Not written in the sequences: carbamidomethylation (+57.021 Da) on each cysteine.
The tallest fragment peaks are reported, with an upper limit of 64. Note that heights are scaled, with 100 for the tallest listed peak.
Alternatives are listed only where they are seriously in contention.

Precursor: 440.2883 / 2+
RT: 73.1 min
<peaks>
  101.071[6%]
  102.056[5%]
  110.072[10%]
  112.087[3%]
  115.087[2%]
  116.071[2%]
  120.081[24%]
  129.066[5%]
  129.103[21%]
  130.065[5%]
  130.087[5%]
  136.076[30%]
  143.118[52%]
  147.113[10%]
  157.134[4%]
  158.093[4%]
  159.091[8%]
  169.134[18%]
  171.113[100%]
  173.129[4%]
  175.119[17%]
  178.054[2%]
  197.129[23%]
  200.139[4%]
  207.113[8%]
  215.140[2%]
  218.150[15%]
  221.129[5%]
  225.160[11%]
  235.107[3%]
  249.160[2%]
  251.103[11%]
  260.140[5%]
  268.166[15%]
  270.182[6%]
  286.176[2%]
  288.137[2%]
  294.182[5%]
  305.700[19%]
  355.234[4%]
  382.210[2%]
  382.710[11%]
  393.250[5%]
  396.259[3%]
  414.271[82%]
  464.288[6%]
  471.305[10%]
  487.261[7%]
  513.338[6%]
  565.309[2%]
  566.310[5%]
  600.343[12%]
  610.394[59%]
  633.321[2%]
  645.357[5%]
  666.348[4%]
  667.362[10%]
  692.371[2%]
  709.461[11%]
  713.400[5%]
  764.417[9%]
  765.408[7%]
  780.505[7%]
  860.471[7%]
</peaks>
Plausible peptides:
* VAVPVPVAK (prob. 99%)
Formula: C42H74N10O10 | Theoretical neutral mass: 878.5589 Da | Error: +3.5 ppm | Explained intensity: 63% | Cleavages seen: 7 of 8 | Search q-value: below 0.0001 | From protein: Titin (TTN, Q8WZ42) | Residues: 10367-10375 | Species: Homo sapiens | Observed mass: 878.562 Da
Identified fragments: b2+ (171.113); y4+ (414.271); y6+ (610.394); a2+ (143.118); internal-VP (197.129); y1-H2O+ (129.103); y6++ (305.700); internal-VP-CO (169.134); internal-AVP (268.166); y2+ (218.150); y7+ (709.461); y1+ (147.113); y8+ (780.505); y5+ (513.338); b3+ (270.182); internal-PVPVA (464.288); y1-NH3+ (130.087); internal-VPVP (393.250); internal-PVP (294.182); y2-H2O+ (200.139); y7++ (355.234); y4-H2O+ (396.259)

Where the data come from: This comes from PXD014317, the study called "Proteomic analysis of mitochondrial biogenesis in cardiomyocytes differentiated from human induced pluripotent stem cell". The study's record names Homo sapiens and Mus musculus. The sample: material: iPSC-derived cardiomyocytes; time: day 39 of differentiation; extract: mitochondria-enriched protein extract. enzyme=trypsin. The instrument was Q Exactive.